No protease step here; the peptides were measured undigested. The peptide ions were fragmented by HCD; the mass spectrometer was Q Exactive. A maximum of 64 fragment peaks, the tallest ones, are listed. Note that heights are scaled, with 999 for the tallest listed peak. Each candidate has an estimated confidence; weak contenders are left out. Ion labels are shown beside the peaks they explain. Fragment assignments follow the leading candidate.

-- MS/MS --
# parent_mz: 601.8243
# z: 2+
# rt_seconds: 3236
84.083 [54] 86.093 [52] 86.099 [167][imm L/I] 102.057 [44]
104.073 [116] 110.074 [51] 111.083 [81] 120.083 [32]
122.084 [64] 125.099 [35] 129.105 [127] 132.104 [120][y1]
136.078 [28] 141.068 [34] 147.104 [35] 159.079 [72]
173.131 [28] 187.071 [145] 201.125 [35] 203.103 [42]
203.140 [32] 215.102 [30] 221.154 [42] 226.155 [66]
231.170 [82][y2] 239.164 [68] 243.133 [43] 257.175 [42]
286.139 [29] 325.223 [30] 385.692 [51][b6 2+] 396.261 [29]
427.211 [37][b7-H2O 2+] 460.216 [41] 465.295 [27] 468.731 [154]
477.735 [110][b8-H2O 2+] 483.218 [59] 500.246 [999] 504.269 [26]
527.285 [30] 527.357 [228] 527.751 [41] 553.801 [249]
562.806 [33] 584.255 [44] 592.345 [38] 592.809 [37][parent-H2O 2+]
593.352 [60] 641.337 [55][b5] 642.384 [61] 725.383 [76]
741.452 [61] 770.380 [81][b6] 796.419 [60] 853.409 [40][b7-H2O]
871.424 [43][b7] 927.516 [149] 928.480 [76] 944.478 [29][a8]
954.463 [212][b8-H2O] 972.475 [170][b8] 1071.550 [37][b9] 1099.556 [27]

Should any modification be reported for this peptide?
Modifications to report: none.

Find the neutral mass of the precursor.
Neutral mass = 2 × (m/z − 1.00728) = 1201.634 Da.

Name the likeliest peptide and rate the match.
REQLNETTVL
Assignment confidence: confident, 99%

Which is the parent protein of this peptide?
Cadherin-like and PC-esterase domain-containing protein 1 (CPED1, A4D0V7), residues 247 to 256.